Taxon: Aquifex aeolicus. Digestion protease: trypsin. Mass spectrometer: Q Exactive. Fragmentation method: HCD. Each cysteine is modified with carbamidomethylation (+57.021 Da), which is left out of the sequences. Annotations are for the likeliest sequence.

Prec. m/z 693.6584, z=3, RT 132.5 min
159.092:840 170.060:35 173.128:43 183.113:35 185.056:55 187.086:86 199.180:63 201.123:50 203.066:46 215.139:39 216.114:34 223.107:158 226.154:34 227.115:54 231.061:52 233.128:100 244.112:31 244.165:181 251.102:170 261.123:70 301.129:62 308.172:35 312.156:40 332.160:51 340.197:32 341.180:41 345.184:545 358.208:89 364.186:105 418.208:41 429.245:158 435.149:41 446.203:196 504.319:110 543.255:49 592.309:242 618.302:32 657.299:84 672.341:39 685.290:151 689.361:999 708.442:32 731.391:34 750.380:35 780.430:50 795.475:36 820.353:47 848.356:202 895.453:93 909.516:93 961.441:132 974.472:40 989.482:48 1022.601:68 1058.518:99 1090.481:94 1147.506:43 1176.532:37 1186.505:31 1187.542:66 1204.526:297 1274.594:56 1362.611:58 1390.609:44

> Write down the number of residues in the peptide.
A total of 18 residues.

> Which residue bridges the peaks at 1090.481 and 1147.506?
The match is glycine (G): gap 57.025, residue mass 57.021.

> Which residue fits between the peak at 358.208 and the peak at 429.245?
Spacing 71.037 -> alanine (A), residue mass 71.037.

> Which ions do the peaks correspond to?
{"689.361": "y6", "159.092": "W immonium", "345.184": "y6^2", "1204.526": "b11", "592.309": "y5", "848.356": "b7", "446.203": "internal PYAN", "244.165": "y2", "429.245": "y4", "685.290": "b6", "961.441": "b8", "233.128": "internal PY-CO", "1090.481": "b9", "358.208": "y3", "657.299": "a6", "261.123": "internal PY", "301.129": "internal HY", "1362.611": "a12", "231.061": "b2", "332.160": "internal PYA", "543.255": "internal HYIE", "989.482": "y9", "203.066": "a2", "1390.609": "b12", "1147.506": "b10", "341.180": "y3-NH3", "435.149": "b4", "672.341": "y6-NH3", "1176.532": "a11", "308.172": "internal GIH", "226.154": "y2-H2O", "340.197": "y3-H2O", "1186.505": "b11-H2O"}

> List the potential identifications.
  DDFGIHYIEGGWPYANPK [99%]

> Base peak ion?
m/z 689.361 is labelled y6, which refers to the last 6 residues (PYANPK), charge 1+.